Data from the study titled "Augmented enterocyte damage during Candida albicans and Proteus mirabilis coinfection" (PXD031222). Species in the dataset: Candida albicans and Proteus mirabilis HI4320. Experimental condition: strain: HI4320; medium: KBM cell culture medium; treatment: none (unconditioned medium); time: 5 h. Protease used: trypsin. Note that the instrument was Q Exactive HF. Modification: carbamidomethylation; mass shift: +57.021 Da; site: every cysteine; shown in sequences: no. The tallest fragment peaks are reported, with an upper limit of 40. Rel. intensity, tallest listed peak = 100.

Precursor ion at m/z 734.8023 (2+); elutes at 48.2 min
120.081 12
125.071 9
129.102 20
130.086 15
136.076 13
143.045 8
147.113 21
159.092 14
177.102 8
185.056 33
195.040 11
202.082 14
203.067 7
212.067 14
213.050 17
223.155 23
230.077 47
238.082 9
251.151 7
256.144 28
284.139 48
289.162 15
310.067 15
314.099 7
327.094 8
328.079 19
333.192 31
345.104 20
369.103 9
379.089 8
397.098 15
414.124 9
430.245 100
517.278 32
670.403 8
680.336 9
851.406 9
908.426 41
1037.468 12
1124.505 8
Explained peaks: 147.113 = y1, 333.192 = y2, 430.245 = y3, 517.278 = y4, 680.336 = y5, 851.406 = y7, 908.426 = y8, 1037.468 = y9, 1124.505 = y10, 230.077 = b2, 345.104 = b3, 129.102 = y1-H2O, 130.086 = y1-NH3, 212.067 = b2-H2O, 213.050 = b2-NH3, 327.094 = b3-H2O, 328.079 = b3-NH3, 414.124 = b4-H2O, 202.082 = a2, 185.056 = int DS-H2O, 203.067 = int DS, 256.144 = int PW-CO, 284.139 = int PW, 136.076 = imm(Y), 159.092 = imm(W)
Rank 1: DNDSEGGNYSPWK, very high
Modifications: none; Molecular formula: C62H85N17O25; Calculated monoisotopic mass: 1467.5903 Da; Bond coverage: 10 of 12; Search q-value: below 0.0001; Source protein: tRNA/rRNA methyltransferase (PMI0401, B4EUY2); Protein positions: 82-94; Taxon: Proteus mirabilis; Precursor neutral mass: 1467.590 Da; Order not fixed by the main ion series: D1-N2, G7-N8